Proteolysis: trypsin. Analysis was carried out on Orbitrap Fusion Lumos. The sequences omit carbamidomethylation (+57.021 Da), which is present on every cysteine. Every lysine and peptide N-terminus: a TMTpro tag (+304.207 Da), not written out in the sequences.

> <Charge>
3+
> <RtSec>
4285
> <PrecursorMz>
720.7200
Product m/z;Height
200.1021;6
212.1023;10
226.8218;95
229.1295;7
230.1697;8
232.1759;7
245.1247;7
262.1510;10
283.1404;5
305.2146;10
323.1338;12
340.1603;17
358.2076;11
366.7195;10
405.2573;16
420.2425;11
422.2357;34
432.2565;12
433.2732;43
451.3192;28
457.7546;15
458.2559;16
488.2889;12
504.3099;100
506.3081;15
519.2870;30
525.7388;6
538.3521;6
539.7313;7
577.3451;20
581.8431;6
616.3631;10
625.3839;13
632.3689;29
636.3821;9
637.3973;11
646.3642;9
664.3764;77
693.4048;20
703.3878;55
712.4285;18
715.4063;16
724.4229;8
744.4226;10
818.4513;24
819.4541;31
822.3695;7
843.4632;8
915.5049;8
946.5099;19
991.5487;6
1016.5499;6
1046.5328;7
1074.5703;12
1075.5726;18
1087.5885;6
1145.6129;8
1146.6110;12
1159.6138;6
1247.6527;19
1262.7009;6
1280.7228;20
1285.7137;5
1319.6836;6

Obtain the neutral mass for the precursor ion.
The neutral mass is 2159.138 Da, from (m/z − 1.00728) × 3.

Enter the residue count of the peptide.
Residue count: 17.

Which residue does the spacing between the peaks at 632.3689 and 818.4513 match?
Gap 186.0824: tryptophan (W), residue mass 186.0793.

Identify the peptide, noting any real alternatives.
QAPNQATAQQWISGLSR
Est. probability: 99%
Close rivals: none found

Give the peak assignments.
262.1510 → y2
432.2565 → y4
519.2870 → y5
632.3689 → y6
818.4513 → y7
946.5099 → y8
1074.5703 → y9
1145.6129 → y10
433.2732 → b1
504.3099 → b2
715.4063 → b4
843.4632 → b5
245.1247 → y2-NH3
358.2076 → y3-NH3
283.1404 → internal-APN
340.1603 → internal-PNQ
305.2146 → whole tag
1146.6110 → y10 iso1

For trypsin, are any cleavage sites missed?
It has none.

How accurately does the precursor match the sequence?
From the calculated m/z, 720.7209, an error of -1.2 ppm follows.

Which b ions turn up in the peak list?
b1, b2, b4 and b5.

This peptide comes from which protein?
Protein-arginine deiminase C-terminal domain-containing protein (Bd1936, Q6MLS0), residues 100 to 116.